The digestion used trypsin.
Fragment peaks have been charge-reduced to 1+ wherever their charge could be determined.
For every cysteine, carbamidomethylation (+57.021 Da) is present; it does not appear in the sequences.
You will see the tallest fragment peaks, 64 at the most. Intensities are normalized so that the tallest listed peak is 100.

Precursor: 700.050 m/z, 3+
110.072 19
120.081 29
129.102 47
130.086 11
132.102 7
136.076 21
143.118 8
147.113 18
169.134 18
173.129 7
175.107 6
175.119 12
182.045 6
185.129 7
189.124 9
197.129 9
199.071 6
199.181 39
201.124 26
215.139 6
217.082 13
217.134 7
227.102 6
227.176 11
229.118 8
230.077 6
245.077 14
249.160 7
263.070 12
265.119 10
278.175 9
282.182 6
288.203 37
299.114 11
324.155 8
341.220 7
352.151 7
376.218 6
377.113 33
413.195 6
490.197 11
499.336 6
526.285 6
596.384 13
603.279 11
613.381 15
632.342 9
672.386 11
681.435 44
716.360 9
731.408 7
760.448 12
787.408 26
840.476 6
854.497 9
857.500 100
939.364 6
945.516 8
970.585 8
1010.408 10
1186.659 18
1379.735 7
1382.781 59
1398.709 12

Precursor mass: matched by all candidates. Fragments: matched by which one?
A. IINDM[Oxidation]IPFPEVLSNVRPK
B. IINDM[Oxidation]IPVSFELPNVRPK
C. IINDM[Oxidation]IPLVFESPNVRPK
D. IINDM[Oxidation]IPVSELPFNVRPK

D fits best. The b and y ion matches total 9 for A, 9 for B, 8 for C and 12 for D.

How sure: confident
Assigned peaks:
mz,ion
120.081,imm F
129.102,y1-H2O
130.086,y1-NH3
147.113,y1
199.181,a2
227.176,b2
341.220,b3
377.113,internal-NDM[Oxidation]
490.197,internal-INDM[Oxidation]
499.336,y4
526.285,internal-PVSEL
603.279,b5
613.381,y5
716.360,b6
760.448,y6
840.476,y7-NH3
857.500,y7
970.585,y8
1186.659,y10
1382.781,y12